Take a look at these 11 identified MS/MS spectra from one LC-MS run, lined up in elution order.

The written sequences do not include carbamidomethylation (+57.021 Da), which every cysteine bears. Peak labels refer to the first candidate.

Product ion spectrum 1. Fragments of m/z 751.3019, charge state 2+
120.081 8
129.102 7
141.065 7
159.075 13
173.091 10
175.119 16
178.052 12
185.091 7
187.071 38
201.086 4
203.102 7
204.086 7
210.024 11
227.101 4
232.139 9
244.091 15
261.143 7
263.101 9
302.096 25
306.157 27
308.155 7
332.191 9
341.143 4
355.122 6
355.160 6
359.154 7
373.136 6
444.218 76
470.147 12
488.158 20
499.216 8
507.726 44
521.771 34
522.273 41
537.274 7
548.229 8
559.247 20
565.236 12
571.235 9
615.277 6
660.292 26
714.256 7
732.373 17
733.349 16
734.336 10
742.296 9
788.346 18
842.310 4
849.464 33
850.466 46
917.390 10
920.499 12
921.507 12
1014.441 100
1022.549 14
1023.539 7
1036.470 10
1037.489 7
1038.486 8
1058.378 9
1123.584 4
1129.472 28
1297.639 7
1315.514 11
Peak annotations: 232.139 = y2, 444.218 = y4, 559.247 = y5, 660.292 = y6, 788.346 = y7, 917.390 = y8, 1014.441 = y9, 507.726 = y9++, 1129.472 = y10, 565.236 = y10++, 1315.514 = y12, 187.071 = b2, 244.091 = b3, 373.136 = b4, 488.158 = b5, 714.256 = b7, 842.310 = b8, 1058.378 = b10, 499.216 = y9-NH3++, 355.122 = b4-H2O, 470.147 = b5-H2O, 159.075 = a2, 742.296 = p-H2O++, 227.101 = int(PE), 302.096 = int(GED), 341.143 = int(EQT-H2O), 355.160 = int(PEQ), 359.154 = int(EQT), 571.235 = int(PEQTD)
Best match: GEGEDPEQTDPDRG (very strong, 99%)
PTMs: none | Error: -4.8 ppm | Cleavages seen: 10 of 13 | Precursor neutral mass: 1500.589 Da

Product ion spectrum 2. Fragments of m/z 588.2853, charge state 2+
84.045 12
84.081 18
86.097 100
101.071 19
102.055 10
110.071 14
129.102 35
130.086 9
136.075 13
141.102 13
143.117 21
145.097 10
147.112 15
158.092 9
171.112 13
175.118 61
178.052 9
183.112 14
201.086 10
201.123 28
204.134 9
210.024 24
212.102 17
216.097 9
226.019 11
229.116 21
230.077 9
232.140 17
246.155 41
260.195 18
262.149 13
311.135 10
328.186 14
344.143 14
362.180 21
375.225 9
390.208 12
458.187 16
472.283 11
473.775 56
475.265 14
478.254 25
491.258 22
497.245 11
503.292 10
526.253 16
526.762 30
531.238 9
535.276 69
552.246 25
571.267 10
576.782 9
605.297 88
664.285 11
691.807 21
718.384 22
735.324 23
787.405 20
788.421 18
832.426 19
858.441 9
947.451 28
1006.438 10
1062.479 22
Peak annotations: 175.118 = y1, 262.149 = y2, 390.208 = y3, 491.258 = y4, 605.297 = y5, 718.384 = y6, 832.426 = y7, 947.451 = y8, 1062.479 = y9, 229.116 = b2, 344.143 = b3, 458.187 = b4, 571.267 = b5, 158.092 = y1-NH3, 201.123 = a2, 84.045 = imm Q-NH3, 86.097 = imm L/I, 101.071 = imm Q
Best match: LDDNINTQSR (very strong, 99%)
PTMs: none | Error: -1.5 ppm | Cleavages seen: 9 of 9 | Precursor neutral mass: 1174.556 Da

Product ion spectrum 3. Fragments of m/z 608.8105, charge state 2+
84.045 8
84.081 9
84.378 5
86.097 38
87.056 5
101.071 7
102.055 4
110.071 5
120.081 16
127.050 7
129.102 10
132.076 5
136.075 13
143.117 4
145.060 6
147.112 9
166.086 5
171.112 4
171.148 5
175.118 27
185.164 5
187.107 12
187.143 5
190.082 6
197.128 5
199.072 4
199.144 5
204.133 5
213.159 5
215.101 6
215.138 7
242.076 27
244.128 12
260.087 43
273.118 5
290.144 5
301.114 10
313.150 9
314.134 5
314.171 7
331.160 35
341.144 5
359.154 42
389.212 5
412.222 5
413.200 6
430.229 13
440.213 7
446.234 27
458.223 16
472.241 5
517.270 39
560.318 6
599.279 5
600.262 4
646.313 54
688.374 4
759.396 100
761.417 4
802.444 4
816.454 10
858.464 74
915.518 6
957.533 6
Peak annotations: 175.118 = y1, 290.144 = y2, 389.212 = y3, 446.234 = y4, 517.270 = y5, 646.313 = y6, 759.396 = y7, 858.464 = y8, 957.533 = y9, 145.060 = b2, 260.087 = b3, 359.154 = b4, 458.223 = b5, 273.118 = y2-NH3, 127.050 = b2-H2O, 242.076 = b3-H2O, 341.144 = b4-H2O, 440.213 = b5-H2O, 331.160 = a4, 430.229 = a5, 171.148 = int(VV-CO), 185.164 = int(VL-CO), 187.107 = int(DV-CO), 199.144 = int(VV), 213.159 = int(VL), 215.101 = int(DV), 314.171 = int(DVV), 84.045 = imm E-H2O, 86.097 = imm L/I, 102.055 = imm E
Best match: GSDVVLEAGVDR (very strong, 99%)
PTMs: none | Error: -2.5 ppm | Cleavages seen: 10 of 11 | Precursor neutral mass: 1215.606 Da

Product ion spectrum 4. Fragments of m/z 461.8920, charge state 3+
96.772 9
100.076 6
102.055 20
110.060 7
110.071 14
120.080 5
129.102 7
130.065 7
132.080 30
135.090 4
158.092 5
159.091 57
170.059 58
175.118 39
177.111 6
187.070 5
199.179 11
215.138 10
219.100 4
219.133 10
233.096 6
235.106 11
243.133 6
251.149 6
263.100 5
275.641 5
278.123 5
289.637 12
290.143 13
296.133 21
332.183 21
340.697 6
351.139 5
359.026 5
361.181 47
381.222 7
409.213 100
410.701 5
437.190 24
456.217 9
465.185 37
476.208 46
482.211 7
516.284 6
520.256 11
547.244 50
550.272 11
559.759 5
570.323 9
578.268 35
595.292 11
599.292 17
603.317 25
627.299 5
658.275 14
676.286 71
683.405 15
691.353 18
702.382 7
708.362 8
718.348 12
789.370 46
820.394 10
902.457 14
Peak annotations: 175.118 = y1, 290.143 = y2, 361.181 = y3, 476.208 = y4, 547.244 = y5, 676.286 = y6, 789.370 = y7, 902.457 = y8, 520.256 = y9++, 599.292 = y11++, 482.211 = b4, 595.292 = b5, 158.092 = y1-NH3, 658.275 = y6-H2O, 456.217 = p-NH3+++, 187.070 = int(AD), 215.138 = int(IE-CO), 243.133 = int(IE), 251.149 = int(HL), 278.123 = int(GTH-H2O), 296.133 = int(GTH), 102.055 = imm E, 110.071 = imm H, 159.091 = imm W
Best match: WGTHLIEADADR (very strong, 99%)
PTMs: none | Error: -2.7 ppm | Cleavages seen: 10 of 11 | Precursor neutral mass: 1382.654 Da

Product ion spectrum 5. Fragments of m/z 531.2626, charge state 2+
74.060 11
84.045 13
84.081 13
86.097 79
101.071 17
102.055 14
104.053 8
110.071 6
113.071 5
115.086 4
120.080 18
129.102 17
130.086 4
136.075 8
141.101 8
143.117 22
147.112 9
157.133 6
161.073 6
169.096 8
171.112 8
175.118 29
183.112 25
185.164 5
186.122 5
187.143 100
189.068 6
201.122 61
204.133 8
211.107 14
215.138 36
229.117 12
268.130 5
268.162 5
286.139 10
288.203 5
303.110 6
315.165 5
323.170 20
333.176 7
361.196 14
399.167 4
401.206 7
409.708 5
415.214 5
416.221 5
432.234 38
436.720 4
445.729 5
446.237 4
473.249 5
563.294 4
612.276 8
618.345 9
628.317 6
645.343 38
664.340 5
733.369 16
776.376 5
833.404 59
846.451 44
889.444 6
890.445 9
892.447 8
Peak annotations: 175.118 = y1, 361.196 = y2, 432.234 = y3, 645.343 = y5, 776.376 = y6, 833.404 = y7, 229.117 = b2, 286.139 = b3, 628.317 = y5-NH3, 211.107 = b2-H2O, 268.130 = b3-H2O, 399.167 = b4-H2O, 612.276 = b6-H2O, 102.055 = a1, 201.122 = a2, 303.110 = int(GMN), 84.045 = imm E-H2O, 104.053 = imm M
Best match: EVGMNVAWR (very strong, 99%)
PTMs: none | Error: -1.6 ppm | Cleavages seen: 6 of 8 | Precursor neutral mass: 1060.511 Da

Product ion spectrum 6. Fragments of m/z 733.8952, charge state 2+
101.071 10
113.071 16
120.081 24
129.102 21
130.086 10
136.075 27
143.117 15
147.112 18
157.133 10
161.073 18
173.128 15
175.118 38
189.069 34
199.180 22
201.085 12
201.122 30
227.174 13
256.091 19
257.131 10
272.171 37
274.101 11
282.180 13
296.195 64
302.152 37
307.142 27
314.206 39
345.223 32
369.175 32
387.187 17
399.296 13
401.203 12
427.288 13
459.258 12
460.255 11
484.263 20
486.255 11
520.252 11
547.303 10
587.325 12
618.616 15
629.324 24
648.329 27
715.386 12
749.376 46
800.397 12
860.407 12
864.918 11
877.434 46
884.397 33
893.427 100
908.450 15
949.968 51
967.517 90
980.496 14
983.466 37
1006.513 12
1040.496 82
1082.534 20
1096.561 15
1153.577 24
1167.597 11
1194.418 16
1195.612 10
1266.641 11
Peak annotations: 175.118 = y1, 629.324 = y5, 967.517 = y8, 484.263 = y8++, 1096.561 = y9, 1167.597 = y10, 282.180 = b3-H2O, 101.071 = imm Q
Best match: VSLAEPQLPEEVR (strong, 90%)
PTMs: none | Error: -1.2 ppm | Cleavages seen: 5 of 12 | Precursor neutral mass: 1465.776 Da

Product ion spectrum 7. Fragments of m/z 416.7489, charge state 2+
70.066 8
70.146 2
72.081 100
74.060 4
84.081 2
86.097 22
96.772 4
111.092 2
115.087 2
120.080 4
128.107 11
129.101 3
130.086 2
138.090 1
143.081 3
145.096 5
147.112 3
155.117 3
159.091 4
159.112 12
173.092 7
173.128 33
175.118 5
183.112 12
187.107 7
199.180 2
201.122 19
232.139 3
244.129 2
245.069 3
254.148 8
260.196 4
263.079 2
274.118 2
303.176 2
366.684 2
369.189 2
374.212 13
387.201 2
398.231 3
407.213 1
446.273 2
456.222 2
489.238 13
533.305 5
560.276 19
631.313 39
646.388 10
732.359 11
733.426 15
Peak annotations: 147.112 = y1, 260.196 = y2, 446.273 = y3, 533.305 = y4, 646.388 = y5, 733.426 = y6, 187.107 = b2, 129.101 = y1-H2O, 130.086 = y1-NH3, 159.112 = a2, 173.128 = int(SL-CO), 183.112 = int(SL-H2O), 201.122 = int(SL), 274.118 = int(SW), 369.189 = int(LSW-H2O), 387.201 = int(LSW), 72.081 = imm V, 84.081 = imm K-NH3, 86.097 = imm L/I, 159.091 = imm W
Best match: VSLSWLK (very strong, 98%)
PTMs: none | Error: -2.6 ppm | Cleavages seen: 6 of 6 | Precursor neutral mass: 831.483 Da

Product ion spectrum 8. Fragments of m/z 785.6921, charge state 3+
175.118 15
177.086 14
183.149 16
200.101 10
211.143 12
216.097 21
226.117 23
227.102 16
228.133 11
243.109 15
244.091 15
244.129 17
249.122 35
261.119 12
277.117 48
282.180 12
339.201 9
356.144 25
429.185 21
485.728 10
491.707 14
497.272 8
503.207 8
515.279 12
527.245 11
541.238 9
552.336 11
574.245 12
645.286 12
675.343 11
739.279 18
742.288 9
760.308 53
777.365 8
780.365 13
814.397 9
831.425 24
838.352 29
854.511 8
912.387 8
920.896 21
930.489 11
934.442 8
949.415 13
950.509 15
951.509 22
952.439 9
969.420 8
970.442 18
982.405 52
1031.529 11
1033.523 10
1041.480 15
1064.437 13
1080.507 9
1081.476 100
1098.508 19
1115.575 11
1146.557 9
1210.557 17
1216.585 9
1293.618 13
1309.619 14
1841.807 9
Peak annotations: 177.086 = y2, 515.279 = y6, 244.129 = b2, 982.405 = b9, 491.707 = b9++, 1081.476 = b10, 541.238 = b10++, 920.896 = b17++, 969.420 = b18++, 216.097 = y3-H2O, 497.272 = y6-H2O, 226.117 = b2-H2O, 227.102 = b2-NH3, 1064.437 = b10-NH3, 645.286 = b12-H2O++, 912.387 = b17-NH3++, 200.101 = int(AGA), 282.180 = int(PLA), 339.201 = int(PLAG), 356.144 = int(PEE), 574.245 = int(PEEFA)
Best match: DKPPEDGNEVPEEFAADPLAGAS (strong, 90%)
PTMs: none | Error: -0.2 ppm | Cleavages seen: 6 of 22 | Precursor neutral mass: 2354.054 Da

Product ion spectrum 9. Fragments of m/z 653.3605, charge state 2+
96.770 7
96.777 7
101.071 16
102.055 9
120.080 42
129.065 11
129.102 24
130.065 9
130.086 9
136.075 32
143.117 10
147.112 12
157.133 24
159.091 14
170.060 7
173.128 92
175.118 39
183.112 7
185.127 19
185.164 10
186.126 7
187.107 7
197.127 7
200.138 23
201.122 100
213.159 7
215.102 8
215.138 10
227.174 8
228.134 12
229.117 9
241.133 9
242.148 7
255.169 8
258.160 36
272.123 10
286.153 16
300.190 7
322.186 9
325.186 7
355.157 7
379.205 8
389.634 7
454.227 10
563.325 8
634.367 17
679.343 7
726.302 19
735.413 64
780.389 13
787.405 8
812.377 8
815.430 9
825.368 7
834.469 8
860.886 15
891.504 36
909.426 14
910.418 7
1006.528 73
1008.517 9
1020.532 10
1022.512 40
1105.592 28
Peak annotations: 175.118 = y1, 322.186 = y2, 563.325 = y4, 634.367 = y5, 735.413 = y6, 834.469 = y7, 891.504 = y8, 1006.528 = y9, 1105.592 = y10, 201.122 = b2, 300.190 = b3, 183.112 = b2-H2O, 454.227 = b5-H2O, 173.128 = a2, 185.164 = int(LV-CO), 187.107 = int(VD-CO), 213.159 = int(LV), 215.102 = int(VD), 242.148 = int(QL), 272.123 = int(VDG), 101.071 = imm Q, 120.080 = imm F
Best match: SLVDGVTAQLFR (very strong, 99%)
PTMs: none | Error: -1.8 ppm | Cleavages seen: 9 of 11 | Precursor neutral mass: 1304.706 Da

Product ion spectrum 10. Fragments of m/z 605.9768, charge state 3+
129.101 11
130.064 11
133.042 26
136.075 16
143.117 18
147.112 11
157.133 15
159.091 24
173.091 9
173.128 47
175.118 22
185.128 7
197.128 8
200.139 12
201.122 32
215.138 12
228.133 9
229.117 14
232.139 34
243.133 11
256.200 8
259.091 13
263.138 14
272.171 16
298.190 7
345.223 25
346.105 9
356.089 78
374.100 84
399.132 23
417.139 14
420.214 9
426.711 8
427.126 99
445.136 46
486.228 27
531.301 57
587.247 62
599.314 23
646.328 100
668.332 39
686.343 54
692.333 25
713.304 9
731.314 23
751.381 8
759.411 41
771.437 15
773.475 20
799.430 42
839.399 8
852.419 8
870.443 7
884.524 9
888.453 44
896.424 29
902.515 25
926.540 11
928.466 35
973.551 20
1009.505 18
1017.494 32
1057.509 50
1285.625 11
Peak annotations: 175.118 = y1, 232.139 = y2, 345.223 = y3, 531.301 = y4, 646.328 = y5, 759.411 = y6, 888.453 = y7, 1017.494 = y8, 486.228 = b4, 599.314 = b5, 686.343 = b6, 799.430 = b7, 928.466 = b8, 1057.509 = b9, 1285.625 = b11, 870.443 = y7-H2O, 668.332 = b6-H2O, 771.437 = a7, 173.128 = int(IS-CO), 201.122 = int(IS), 215.138 = int(LE-CO), 243.133 = int(LE), 259.091 = int(EE), 159.091 = imm W
Best match: RVDDISLEEIDWLGR (very strong, 99%)
PTMs: none | Error: -4.2 ppm | Cleavages seen: 11 of 14 | Precursor neutral mass: 1814.909 Da
Probably co-isolated: IDTGSQELAESVDLVIK, 3+, precursor 606.32. Ions: 147.112 = y1, 229.117 = b2, 731.314 = b7, 773.475 = y7, 902.515 = y8, 973.551 = y9

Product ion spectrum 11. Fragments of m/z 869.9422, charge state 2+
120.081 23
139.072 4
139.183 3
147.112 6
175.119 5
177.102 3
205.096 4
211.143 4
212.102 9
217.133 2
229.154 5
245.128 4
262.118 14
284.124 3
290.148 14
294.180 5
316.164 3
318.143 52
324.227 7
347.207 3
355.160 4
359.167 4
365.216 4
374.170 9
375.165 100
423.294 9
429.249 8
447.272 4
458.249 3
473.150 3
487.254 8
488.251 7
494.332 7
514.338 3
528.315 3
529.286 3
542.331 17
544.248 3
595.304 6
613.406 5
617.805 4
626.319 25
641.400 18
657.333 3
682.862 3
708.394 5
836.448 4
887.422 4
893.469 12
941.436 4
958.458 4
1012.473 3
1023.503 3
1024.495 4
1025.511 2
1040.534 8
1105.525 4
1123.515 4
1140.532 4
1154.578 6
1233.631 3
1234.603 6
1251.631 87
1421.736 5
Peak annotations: 147.112 = y1, 294.180 = y2, 365.216 = y3, 595.304 = y5, 708.394 = y6, 836.448 = y7, 893.469 = y8, 1040.534 = y9, 1154.578 = y10, 1251.631 = y11, 626.319 = y11++, 682.862 = y12++, 1421.736 = y13, 318.143 = b3, 375.165 = b4, 488.251 = b5, 347.207 = y3-H2O, 1023.503 = y9-NH3, 1233.631 = y11-H2O, 1234.603 = y11-NH3, 617.805 = y11-NH3++, 290.148 = a3, 177.102 = int(GF-CO), 205.096 = int(GF), 211.143 = int(LP), 212.102 = int(PN), 262.118 = int(NF), 359.167 = int(PNF), 544.248 = int(PNFGQ), 657.333 = int(PNFGQL), 120.081 = imm F
Best match: [Acetyl]-AGFGLPNFGQLTEAFK (very strong, 99%)
PTMs: acetylation on the N-terminus | Error: -1.6 ppm | Cleavages seen: 12 of 15 | Precursor neutral mass: 1737.870 Da

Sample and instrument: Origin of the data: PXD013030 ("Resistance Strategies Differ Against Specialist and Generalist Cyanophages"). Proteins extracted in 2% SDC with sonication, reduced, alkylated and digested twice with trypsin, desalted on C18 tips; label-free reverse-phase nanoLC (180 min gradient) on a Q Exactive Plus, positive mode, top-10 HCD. The sample: organism: Synechococcus; treatment: cyanophage infection. Proteins were digested with trypsin. Precursors were fragmented using HCD.